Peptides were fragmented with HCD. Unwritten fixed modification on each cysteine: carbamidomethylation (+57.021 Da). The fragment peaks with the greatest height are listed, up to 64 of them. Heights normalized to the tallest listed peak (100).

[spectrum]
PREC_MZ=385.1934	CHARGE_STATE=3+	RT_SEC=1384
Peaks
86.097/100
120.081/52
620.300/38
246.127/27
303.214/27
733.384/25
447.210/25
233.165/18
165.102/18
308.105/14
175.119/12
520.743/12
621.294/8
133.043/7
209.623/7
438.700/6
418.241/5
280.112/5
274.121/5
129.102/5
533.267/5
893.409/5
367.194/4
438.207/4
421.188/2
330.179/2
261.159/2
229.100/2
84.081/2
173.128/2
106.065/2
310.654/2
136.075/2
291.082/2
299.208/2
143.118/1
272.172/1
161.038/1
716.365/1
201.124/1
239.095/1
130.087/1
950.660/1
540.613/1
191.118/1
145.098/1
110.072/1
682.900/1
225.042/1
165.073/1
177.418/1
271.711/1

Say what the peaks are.
86.097 is imm L/I, 120.081 is imm F, 620.300 is y5, 246.127 is int. CL-CO, 303.214 is y2, 733.384 is y6, 447.210 is y7²⁺, 233.165 is a2, 308.105 is int. FC, 175.119 is y1, 520.743 is y8²⁺, 621.294 is b5, 133.043 is imm C(cam), 209.623 is y3²⁺, 438.700 is y7-NH3²⁺, 418.241 is y3, 280.112 is int. FC-CO, 274.121 is int. CL, 533.267 is y4, 893.409 is y7, 367.194 is y6²⁺, 438.207 is y7-H2O²⁺, 421.188 is b3, 261.159 is b2, 84.081 is imm K-NH3, 173.128 is int. LS-CO, 310.654 is y5²⁺, 716.365 is y6-NH3, 201.124 is int. LS

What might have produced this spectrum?
* LFCLSDDKR - almost certain

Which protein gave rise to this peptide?
Cofilin-2 (CFL2, Q9Y281), residues 37 to 45.

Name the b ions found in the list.
b2, b3 and b5.

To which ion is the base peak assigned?
The ion imm L/I accounts for m/z 86.097: the immonium ion of leucine or isoleucine.

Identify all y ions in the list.
y1, y2, y3, y4, y5, y6, y7 and y8.